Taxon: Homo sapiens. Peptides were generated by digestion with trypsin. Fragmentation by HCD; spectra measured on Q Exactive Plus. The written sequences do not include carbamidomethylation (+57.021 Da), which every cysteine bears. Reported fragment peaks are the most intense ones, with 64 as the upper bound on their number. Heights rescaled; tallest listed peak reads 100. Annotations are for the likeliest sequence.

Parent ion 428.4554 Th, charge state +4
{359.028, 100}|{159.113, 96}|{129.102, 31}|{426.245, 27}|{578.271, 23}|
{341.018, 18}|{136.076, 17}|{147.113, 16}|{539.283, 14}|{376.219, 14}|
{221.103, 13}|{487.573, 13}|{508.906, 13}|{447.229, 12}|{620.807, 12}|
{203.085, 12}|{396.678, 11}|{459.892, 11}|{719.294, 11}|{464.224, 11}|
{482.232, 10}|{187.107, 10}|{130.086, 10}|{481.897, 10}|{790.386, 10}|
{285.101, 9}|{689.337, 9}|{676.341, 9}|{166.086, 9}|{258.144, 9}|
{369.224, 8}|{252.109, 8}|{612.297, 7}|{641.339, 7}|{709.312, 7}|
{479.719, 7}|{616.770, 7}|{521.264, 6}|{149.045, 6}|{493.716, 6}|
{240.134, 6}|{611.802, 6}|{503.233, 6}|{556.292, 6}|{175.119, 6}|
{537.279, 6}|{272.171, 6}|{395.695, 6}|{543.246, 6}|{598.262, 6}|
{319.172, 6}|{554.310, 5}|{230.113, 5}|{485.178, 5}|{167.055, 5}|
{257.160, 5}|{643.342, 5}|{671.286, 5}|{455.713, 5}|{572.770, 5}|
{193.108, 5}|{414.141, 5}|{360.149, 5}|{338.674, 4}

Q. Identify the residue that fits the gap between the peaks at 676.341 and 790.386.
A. Difference 114.045, in line with asparagine (N) (residue mass 114.043).

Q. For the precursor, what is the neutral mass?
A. 1709.792 Da, calculated as (m/z − 1.00728) × 4.

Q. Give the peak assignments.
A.
147.113 y1 +K
376.219 y3 +TQ
539.283 y4 +Y
676.341 y5 +H
338.674 y5^2
790.386 y6 +N
395.695 y6^2
464.224 y7^2 +H
556.292 y9^2 +AL
620.807 y10^2 +E
689.337 y11^2 +H
459.892 y11^3
508.906 y12^3 +M[Oxidation]
187.107 b2 +SV
671.286 b6
129.102 y1-18
130.086 y1-17
257.160 y2-18
258.144 y2-17
455.713 y7-17^2
611.802 y10-18^2
612.297 y10-17^2
159.113 a2
414.141 M[Oxidation]HE internal
485.178 M[Oxidation]HEA internal
136.076 immonium Y

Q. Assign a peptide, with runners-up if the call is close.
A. SVM[Oxidation]HEALHNHYTQK
Chance of being right: 0.99
Could also be: none close